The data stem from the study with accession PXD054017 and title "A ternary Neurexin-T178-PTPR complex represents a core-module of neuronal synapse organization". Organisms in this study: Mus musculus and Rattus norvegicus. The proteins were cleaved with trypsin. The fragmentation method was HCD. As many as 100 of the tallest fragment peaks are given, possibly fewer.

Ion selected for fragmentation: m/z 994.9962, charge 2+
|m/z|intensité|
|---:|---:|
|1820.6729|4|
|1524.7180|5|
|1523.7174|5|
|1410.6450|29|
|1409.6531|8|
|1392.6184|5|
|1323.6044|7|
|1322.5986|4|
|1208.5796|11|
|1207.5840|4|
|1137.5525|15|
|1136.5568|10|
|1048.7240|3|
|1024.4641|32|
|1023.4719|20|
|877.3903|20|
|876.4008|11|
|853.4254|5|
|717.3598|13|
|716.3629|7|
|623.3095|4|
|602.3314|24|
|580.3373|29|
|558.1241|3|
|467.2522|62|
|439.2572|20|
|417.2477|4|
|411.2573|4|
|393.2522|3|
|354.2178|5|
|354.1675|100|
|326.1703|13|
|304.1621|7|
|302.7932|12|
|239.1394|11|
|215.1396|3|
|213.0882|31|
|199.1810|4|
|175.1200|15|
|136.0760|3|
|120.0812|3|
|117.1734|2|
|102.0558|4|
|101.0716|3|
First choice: [Formyl]-LPDLISDALFC[Carbamidomethyl]NGQIER
Probability: 0.90
Modifications: formylation on the N-terminus and carbamidomethylation on C11; Monoisotopic mass: 1987.9673 Da; Precursor mass error: +5.3 ppm; Intensity explained: 68%; Cleavages seen: 13 of 16; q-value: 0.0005; Order not fixed by the main ion series: L1-P2, S6-D7, G13-Q14
Labelled peaks: 354.1675 b3; 467.2522 b4; 213.0882 int PD; 580.3373 b5; 602.3314 y5; 439.2572 a4; 1023.4719 y8; 175.1200 y1; 326.1703 a3; 876.4008 y7; 239.1394 b2; 1136.5568 y9; 1409.6531 y12; 304.1621 y2; 716.3629 y6; 853.4254 b8; 1392.6184 y12-NH3; 1207.5840 y10; 417.2477 y3; 102.0558 immonium E; 120.0812 immonium F; 101.0716 immonium Q